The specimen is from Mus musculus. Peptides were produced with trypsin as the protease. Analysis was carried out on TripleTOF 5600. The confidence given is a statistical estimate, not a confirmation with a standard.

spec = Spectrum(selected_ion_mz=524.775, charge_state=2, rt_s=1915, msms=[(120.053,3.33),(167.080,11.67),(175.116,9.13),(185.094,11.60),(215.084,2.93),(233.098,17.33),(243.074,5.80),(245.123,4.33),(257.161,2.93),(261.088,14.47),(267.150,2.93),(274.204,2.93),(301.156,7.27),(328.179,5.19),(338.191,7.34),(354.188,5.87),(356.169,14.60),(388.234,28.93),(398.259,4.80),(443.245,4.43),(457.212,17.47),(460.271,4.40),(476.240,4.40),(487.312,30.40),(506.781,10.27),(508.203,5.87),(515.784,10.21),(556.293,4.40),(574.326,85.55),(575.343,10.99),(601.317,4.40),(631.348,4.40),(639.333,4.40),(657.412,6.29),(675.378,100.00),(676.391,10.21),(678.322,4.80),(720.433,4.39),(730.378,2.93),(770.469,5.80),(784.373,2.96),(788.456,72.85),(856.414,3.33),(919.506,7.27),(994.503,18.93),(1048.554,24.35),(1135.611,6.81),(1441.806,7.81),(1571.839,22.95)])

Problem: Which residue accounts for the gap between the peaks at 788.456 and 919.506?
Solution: gap=131.050; residue=methionine (M); residue mass=131.040

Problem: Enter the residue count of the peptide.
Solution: It contains 9 residues.

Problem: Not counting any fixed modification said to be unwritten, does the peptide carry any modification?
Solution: None.

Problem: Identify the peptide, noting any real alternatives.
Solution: EMLTSVNVR (0.99)

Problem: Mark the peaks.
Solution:
175.116 y(1) +R
388.234 y(3) +NV
574.326 y(5) +SV
675.378 y(6) +T
338.191 y(6)²⁺
788.456 y(7) +L
919.506 y(8) +M
261.088 b(2) +EM
257.161 y(2)-NH3
243.074 b(2)-H2O
356.169 b(3)-H2O
457.212 b(4)-H2O
856.414 b(8)-H2O
233.098 a(2)

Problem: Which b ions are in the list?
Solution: b2.

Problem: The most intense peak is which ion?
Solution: The peak at m/z 675.378 belongs to y(6), i.e. the last 6 residues (TSVNVR), charge 1+.